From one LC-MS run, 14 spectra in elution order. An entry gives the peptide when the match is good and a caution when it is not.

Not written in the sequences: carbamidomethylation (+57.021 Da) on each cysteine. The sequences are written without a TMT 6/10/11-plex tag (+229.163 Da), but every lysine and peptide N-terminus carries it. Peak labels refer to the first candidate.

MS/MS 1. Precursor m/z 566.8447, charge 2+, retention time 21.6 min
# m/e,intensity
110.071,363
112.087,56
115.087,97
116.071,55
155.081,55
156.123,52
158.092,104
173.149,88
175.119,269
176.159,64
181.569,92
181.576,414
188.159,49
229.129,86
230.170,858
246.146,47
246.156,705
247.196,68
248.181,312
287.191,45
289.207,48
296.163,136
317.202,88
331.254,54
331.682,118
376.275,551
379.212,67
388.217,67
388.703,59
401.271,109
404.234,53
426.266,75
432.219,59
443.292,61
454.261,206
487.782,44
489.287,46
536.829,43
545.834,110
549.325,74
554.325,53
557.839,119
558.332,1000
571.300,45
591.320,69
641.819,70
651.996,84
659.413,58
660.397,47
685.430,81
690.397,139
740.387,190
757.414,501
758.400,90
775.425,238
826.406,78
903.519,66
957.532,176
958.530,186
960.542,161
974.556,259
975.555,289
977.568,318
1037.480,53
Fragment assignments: nothing assigned
Suggested sequence: unidentified

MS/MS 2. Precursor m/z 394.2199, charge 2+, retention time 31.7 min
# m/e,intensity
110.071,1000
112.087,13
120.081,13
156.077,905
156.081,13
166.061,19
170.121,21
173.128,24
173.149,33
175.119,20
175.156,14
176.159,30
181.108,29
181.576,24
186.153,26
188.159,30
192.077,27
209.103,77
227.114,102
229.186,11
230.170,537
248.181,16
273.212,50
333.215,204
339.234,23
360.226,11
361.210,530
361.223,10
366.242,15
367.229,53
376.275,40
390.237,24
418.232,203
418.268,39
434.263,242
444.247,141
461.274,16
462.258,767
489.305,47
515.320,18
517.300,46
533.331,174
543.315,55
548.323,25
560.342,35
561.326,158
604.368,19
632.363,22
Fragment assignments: nothing assigned
Suggested sequence: unassigned

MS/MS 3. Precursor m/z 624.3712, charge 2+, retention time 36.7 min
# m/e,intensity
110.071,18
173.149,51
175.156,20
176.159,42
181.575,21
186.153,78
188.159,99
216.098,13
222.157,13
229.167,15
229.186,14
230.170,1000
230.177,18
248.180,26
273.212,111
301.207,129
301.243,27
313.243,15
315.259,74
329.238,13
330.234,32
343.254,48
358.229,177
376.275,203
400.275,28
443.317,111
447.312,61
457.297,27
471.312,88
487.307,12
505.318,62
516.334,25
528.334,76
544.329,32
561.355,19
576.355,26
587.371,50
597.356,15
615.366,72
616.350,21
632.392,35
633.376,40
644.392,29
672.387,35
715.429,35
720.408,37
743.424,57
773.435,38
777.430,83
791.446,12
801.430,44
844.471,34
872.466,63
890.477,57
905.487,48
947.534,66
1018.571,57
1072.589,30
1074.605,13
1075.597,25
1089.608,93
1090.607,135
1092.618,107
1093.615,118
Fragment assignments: 376.275 is y1 +K | 505.318 is y2 +E | 633.376 is y3 +Q | 720.408 is y4 +S | 777.430 is y5 +G | 947.534 is y7 +GL | 301.207 is b1 +A | 358.229 is b2 +G | 471.312 is b3 +L | 528.334 is b4 +G | 615.366 is b5 +S | 743.424 is b6 +Q | 872.466 is b7 +E | 487.307 is y2-H2O | 616.350 is y3-NH3 | 597.356 is b5-H2O | 273.212 is a1 | 330.234 is a2 | 443.317 is a3 | 587.371 is a5 | 715.429 is a6 | 844.471 is a7 | 230.170 is intact tag
Suggested sequence: AGLGSQEK (90%)

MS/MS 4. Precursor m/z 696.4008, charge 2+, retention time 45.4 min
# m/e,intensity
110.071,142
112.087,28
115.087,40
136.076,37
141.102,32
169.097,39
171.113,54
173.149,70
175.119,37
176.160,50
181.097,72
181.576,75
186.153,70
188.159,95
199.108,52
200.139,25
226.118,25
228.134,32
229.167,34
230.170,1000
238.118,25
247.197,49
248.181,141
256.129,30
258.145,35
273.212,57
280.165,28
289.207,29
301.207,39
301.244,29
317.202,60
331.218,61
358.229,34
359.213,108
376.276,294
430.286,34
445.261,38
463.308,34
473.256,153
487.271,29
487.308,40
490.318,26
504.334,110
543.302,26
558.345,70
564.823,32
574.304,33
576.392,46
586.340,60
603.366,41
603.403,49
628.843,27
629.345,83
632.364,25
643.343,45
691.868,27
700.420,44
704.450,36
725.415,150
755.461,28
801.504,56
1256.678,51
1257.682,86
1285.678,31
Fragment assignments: nothing assigned
Suggested sequence: unknown

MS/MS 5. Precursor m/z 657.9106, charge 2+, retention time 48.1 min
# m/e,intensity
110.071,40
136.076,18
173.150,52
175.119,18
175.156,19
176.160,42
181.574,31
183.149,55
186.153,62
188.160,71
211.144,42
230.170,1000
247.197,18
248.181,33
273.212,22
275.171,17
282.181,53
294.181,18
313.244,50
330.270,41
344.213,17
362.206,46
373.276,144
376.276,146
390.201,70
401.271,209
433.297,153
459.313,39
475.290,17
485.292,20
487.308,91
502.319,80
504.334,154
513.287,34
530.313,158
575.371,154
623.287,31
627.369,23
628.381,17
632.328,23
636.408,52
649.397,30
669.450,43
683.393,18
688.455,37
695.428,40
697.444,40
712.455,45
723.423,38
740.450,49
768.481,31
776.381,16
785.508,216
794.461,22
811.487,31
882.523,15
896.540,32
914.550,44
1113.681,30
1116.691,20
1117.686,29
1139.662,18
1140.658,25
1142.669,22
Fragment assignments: 376.276 is y1 +K | 433.297 is y2 +G | 487.308 is b3 +SGI | 697.444 is b5 +IP | 768.481 is b6 +A | 882.523 is b7 +N | 530.313 is y3-NH3 | 811.487 is y6-NH3 | 459.313 is a3 | 669.450 is a5 | 649.397 is p-NH3++ | 230.170 is intact tag
Suggested sequence: SGIIPANGK (70%)

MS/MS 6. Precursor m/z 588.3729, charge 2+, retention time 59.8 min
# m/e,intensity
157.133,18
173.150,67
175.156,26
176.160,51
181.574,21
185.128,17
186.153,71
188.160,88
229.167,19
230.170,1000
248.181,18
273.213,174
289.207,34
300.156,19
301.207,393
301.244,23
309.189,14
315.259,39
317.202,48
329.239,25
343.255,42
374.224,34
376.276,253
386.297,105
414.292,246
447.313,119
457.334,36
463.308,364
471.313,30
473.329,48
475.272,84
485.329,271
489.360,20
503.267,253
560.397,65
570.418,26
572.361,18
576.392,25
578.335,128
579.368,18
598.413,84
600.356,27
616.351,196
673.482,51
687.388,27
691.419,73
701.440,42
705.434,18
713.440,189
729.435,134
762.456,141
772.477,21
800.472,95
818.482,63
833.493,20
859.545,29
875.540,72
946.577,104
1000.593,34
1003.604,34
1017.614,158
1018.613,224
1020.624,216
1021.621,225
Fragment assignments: 376.276 is y1 +K | 463.308 is y2 +S | 578.335 is y3 +D | 691.419 is y4 +I | 762.456 is y5 +A | 875.540 is y6 +I | 301.207 is b1 +A | 414.292 is b2 +I | 485.329 is b3 +A | 598.413 is b4 +I | 713.440 is b5 +D | 800.472 is b6 +S | 273.213 is a1 | 386.297 is a2 | 457.334 is a3 | 570.418 is a4 | 772.477 is a6 | 579.368 is p-H2O++ | 300.156 is internal AID | 230.170 is intact tag
Suggested sequence: AIAIDSK (80%); else ALALDSK (5%)
Mass alone cannot separate the I and L versions.

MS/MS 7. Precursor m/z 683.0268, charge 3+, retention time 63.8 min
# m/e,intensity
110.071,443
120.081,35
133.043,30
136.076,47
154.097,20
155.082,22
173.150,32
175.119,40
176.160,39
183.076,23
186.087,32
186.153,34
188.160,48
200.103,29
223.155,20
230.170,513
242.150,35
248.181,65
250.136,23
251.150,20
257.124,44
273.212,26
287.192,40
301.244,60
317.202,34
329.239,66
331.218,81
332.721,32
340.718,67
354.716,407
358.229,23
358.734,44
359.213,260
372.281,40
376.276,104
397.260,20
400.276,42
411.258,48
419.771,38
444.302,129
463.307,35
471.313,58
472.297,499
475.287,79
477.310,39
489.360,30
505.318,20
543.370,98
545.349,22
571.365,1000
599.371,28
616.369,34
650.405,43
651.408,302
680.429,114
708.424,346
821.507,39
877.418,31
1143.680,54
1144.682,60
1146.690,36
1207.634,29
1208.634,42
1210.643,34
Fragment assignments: nothing assigned
Suggested sequence: none found

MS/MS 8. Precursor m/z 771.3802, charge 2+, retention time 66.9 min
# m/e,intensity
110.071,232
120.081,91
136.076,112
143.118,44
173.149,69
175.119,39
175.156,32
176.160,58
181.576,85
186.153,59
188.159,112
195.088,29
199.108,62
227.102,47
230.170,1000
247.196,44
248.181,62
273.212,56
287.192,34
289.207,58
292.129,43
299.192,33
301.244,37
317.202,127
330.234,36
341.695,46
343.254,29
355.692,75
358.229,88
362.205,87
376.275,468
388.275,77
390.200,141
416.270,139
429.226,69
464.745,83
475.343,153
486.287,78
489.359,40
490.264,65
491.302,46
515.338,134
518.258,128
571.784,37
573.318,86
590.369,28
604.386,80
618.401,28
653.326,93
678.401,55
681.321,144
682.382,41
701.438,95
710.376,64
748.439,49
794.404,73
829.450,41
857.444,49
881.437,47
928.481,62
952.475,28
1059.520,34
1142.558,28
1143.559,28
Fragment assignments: nothing assigned
Suggested sequence: unknown
Some peaks fit a peptide that may have been co-isolated: CQYISAVDK (2+, m/z 771.42): 376.275 is y1 | 491.302 is y2 | 518.258 is b2 | 590.369 is y3 | 681.321 is b3 | 748.439 is y5 | 794.404 is b4 | 881.437 is b5 | 952.475 is b6

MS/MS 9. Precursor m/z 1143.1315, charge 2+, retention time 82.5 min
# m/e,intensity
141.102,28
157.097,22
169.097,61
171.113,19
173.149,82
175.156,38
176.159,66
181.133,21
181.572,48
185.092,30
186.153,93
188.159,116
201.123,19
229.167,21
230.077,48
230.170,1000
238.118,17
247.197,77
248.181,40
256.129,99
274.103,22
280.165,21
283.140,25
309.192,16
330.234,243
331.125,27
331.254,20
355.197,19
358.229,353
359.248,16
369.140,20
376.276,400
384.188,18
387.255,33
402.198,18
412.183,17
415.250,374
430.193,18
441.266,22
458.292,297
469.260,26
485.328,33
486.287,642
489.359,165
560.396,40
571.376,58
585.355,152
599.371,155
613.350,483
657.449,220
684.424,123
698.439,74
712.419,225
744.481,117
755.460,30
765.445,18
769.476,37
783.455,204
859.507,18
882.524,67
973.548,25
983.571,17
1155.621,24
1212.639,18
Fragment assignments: nothing assigned
Suggested sequence: no confident match

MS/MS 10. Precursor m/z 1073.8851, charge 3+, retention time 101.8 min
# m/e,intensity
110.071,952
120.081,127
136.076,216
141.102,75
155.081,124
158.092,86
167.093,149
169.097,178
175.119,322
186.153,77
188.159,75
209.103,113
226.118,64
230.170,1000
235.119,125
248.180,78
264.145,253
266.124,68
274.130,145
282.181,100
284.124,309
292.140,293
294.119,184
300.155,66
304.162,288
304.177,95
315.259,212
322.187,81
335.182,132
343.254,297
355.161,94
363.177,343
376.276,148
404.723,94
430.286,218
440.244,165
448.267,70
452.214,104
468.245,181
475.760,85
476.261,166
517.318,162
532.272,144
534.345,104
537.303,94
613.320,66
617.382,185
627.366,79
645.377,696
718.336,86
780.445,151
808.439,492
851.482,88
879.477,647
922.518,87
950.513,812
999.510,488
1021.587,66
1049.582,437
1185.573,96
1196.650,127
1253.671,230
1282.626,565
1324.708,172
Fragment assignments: nothing assigned
Suggested sequence: none found

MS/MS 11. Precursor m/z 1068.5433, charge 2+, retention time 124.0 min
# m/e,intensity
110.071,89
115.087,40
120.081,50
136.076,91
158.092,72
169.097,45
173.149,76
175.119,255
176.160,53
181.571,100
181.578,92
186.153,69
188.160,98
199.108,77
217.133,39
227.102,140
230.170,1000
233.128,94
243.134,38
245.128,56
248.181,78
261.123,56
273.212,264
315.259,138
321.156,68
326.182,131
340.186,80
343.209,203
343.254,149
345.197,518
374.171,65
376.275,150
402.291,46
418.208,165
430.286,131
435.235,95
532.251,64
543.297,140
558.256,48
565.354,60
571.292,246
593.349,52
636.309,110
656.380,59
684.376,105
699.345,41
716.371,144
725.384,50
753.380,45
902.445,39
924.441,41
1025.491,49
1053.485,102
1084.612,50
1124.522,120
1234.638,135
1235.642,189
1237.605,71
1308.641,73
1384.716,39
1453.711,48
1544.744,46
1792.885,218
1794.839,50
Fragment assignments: nothing assigned
Suggested sequence: no confident match
Some peaks fit a peptide that may have been co-isolated: LSYCGGGEALAIPFEPAR (2+, m/z 1069.05): 175.119 is y1 | 343.209 is y3 | 430.286 is b2 | 593.349 is b3 | 716.371 is y6 | 753.380 is b4 | 924.441 is b7 | 1053.485 is b8 | 1084.612 is y10 | 1124.522 is b9 | 1237.605 is b10 | 1308.641 is b11 | 1384.716 is y14 | 1544.744 is y15 | 1794.839 is y17

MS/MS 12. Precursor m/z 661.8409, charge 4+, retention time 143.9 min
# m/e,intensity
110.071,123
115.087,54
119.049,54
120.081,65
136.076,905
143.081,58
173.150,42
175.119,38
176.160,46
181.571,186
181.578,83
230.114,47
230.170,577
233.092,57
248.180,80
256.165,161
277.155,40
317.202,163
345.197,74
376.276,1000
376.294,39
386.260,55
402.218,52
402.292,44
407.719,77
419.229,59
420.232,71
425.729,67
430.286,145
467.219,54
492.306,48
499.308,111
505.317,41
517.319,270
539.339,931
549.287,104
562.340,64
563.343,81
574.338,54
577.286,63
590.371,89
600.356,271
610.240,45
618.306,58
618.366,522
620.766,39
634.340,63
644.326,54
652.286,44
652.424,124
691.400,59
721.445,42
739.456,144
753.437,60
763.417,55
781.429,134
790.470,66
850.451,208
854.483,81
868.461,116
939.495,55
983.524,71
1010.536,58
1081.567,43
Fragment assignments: nothing assigned
Suggested sequence: unidentified

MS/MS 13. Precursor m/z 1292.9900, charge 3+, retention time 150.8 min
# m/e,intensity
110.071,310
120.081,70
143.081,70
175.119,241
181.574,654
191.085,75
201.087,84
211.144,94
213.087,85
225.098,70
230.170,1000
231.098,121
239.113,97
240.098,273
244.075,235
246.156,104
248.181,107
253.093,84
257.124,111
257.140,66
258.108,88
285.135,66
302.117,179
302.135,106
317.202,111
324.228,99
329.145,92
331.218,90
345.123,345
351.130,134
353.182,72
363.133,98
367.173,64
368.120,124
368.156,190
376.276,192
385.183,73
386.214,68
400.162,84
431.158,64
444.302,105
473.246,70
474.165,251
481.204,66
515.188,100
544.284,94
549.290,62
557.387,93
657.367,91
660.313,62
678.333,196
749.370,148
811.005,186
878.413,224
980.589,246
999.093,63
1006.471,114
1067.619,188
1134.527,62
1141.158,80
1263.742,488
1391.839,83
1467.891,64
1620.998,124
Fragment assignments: nothing assigned
Suggested sequence: unknown

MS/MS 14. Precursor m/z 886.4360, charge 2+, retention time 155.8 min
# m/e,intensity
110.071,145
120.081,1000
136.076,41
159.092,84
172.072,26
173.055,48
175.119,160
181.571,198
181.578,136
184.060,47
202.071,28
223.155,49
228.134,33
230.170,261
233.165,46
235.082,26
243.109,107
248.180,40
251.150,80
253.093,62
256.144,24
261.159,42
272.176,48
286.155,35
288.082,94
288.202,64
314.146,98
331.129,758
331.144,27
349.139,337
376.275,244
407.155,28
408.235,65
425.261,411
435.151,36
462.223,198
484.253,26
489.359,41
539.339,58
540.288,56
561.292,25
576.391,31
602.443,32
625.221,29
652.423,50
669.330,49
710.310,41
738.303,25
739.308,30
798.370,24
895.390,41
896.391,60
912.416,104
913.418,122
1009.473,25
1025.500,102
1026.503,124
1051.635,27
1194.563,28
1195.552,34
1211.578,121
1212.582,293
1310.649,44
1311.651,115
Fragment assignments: nothing assigned
Suggested sequence: no peptide assigned

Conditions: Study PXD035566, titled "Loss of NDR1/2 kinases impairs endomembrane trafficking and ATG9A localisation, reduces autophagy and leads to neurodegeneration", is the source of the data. Organism of origin: Mus musculus. Recorded for this sample: strain: C57BL/6J background; material: hippocampus; time: postnatal day 20; extract: total proteome (phospho-enrichment flow-through), high-pH reversed-phase fraction; tmt mix: 5 control and 5 Ndr1/2 double knockout hippocampi; fraction: high-pH fraction 4. Proteolysis: trypsin. The fragmentation method was HCD, and the measurements were made on Orbitrap Eclipse.